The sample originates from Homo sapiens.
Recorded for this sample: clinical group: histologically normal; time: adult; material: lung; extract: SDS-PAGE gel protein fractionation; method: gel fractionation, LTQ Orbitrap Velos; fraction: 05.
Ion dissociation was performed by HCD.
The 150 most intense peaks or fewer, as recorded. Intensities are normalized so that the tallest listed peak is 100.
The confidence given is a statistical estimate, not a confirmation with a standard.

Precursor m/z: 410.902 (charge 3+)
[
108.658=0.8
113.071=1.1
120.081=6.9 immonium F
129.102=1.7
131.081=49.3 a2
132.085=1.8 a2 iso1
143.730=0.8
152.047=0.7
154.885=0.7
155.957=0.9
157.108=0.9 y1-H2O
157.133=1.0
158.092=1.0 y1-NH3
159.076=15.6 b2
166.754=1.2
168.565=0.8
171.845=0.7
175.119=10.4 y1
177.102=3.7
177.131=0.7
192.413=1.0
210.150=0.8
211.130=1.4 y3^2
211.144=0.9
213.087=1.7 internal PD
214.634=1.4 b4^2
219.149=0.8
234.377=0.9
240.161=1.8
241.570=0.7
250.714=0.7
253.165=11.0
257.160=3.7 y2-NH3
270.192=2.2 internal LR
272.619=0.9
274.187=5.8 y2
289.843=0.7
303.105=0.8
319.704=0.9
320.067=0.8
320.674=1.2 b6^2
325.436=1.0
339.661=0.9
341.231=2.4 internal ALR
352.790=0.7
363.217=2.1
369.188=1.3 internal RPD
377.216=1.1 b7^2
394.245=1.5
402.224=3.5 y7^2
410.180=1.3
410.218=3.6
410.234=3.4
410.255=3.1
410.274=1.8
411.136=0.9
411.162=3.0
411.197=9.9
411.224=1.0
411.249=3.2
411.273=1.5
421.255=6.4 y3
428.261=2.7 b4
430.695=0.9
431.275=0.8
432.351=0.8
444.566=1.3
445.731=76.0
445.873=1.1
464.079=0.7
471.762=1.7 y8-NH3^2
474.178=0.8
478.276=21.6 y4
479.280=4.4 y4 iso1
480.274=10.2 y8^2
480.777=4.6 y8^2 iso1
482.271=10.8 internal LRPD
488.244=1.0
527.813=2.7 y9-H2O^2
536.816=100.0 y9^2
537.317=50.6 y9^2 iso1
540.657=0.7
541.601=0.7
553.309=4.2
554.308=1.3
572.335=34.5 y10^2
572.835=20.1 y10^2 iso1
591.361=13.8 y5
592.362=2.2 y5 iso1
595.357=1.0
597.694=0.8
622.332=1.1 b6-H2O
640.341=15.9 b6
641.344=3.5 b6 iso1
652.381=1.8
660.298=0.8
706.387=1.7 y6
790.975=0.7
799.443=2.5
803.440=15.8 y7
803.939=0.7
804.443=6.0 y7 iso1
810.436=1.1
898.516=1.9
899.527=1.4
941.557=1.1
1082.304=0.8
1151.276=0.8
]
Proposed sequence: SALRPDLGFVR (firm)
Modifications: none; Elemental formula: C55H91N17O15; Calculated monoisotopic mass: 1229.6881 Da; Explained intensity: 71%; Backbone bonds with an ion: 10 of 10; From protein: Plasmolipin (PLLP, Q9Y342); Residues: 24-34; Species: Homo sapiens; Measured neutral mass: 1229.684 Da